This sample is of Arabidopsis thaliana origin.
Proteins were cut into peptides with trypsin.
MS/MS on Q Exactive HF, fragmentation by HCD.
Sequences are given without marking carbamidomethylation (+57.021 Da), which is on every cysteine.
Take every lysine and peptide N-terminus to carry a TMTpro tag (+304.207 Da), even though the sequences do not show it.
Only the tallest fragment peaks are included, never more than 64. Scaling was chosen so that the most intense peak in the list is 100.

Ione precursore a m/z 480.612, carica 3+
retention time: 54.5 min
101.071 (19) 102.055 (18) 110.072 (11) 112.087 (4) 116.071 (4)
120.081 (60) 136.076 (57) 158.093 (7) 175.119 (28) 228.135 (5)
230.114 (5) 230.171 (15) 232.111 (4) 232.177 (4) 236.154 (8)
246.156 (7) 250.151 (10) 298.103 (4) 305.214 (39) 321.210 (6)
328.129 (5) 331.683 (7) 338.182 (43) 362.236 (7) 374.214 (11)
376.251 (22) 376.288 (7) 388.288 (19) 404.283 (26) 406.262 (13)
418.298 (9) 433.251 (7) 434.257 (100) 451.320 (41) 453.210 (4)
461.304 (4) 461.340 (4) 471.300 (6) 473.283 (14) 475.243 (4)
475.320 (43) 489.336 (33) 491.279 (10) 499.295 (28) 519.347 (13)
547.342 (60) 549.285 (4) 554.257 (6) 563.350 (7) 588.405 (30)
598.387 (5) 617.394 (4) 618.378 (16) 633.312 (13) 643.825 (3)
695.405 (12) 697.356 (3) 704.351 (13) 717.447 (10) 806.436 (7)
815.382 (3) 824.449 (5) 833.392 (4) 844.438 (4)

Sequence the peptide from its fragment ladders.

Precursor m/z 480.612, charge 3+, neutral mass 1438.814 Da.

y ladder as read from the C-terminus, with water plus a proton (19.018) as the base:
y1 175.119: +156.101 = R
y2 338.182: +163.063 = Y
y3 453.210: +115.028 = a gap consistent with D
y4 554.257: +101.047 = T
Gap between the last y ion and the whole peptide (MH+): 885.56 = residues not identified by this step

b ladder (N-terminus first), start = proton (1.007):
b1 376.251: +375.244 = A with the terminal +304.21
b2 489.336: +113.085 = L/I
b3 588.405: +99.069 = V

Given the precursor mass, the b ion at 588.405 and the y ion at 554.257 break bonds that are 298.17 apart: residues not identified by this step

Putting the steps together: ALV(298.17 Da)T(115.028 Da)YR. This is not a full sequence. I and L are not distinguished.

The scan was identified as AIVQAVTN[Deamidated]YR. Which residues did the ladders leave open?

The gap of 298.17 is QAV, calculated 298.164.
The gap of 115.028 is N[Deamidated], calculated 115.027.
The peptide's calculated mass is 1438.810 Da.

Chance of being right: 99%
Peak annotations: 175.119 is y1, 338.182 is y2, 453.210 is y3, 554.257 is y4, 376.251 is b1, 489.336 is b2, 588.405 is b3, 158.093 is y1-NH3, 461.340 is a2, 101.071 is Q immonium, 112.087 is R-NH3 immonium, 136.076 is Y immonium, 305.214 is tag ion